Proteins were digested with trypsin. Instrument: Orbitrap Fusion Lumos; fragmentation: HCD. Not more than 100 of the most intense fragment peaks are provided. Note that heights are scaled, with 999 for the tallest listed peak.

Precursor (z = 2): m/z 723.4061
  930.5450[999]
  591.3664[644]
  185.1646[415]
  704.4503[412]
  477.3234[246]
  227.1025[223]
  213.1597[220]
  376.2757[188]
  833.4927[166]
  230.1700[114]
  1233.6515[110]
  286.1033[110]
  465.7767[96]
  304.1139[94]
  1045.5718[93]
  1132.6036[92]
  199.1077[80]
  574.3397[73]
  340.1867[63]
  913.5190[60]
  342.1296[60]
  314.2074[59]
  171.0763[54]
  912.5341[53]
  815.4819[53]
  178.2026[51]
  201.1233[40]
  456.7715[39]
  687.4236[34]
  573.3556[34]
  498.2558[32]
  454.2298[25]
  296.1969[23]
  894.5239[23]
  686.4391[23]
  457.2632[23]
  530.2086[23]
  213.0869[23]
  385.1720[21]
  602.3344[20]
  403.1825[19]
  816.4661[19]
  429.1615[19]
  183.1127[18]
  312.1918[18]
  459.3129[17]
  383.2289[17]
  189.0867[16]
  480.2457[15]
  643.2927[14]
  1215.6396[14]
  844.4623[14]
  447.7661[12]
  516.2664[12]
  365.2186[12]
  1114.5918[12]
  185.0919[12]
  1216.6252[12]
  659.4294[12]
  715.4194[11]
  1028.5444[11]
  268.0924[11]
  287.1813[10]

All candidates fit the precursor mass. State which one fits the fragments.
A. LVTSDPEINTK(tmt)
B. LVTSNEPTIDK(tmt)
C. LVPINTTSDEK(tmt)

Chosen: A (LVTSDPEINTK(tmt)). The number of matched b and y ions is 13 for A, 6 for B and 3 for C.

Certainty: near certain
Interpreted peaks: 930.5450: y6; 591.3664: y3; 185.1646: a2; 704.4503: y4; 477.3234: y2; 227.1025: internal-PE; 213.1597: b2; 376.2757: y1; 833.4927: y5; 230.1700: whole tag; 1233.6515: y9; 286.1033: internal-TSD-H2O; 465.7767: y6²⁺; 304.1139: internal-TSD; 1045.5718: y7; 1132.6036: y8; 199.1077: internal-PE-CO; 574.3397: y3-NH3; 340.1867: internal-PEI; 913.5190: y6-NH3; 342.1296: internal-DPE; 314.2074: b3; 171.0763: internal-TS-H2O; 912.5341: y6-H2O; 815.4819: y5-H2O; 201.1233: internal-VT; 456.7715: y6-H2O²⁺; 687.4236: y4-NH3; 573.3556: y3-H2O; 498.2558: b5-H2O; 454.2298: internal-PEIN; 296.1969: b3-H2O; 686.4391: y4-H2O; 457.2632: y6-NH3²⁺; 213.0869: internal-DP; 403.1825: internal-VTSD; 816.4661: y5-NH3; 429.1615: internal-SDPE; 183.1127: internal-VT-H2O; 459.3129: y2-H2O; 383.2289: b4-H2O; 189.0867: internal-TS; 1215.6396: y9-H2O; 516.2664: b5; 1114.5918: y8-H2O; 185.0919: internal-DP-CO; 1216.6252: y9-NH3; 1028.5444: y7-NH3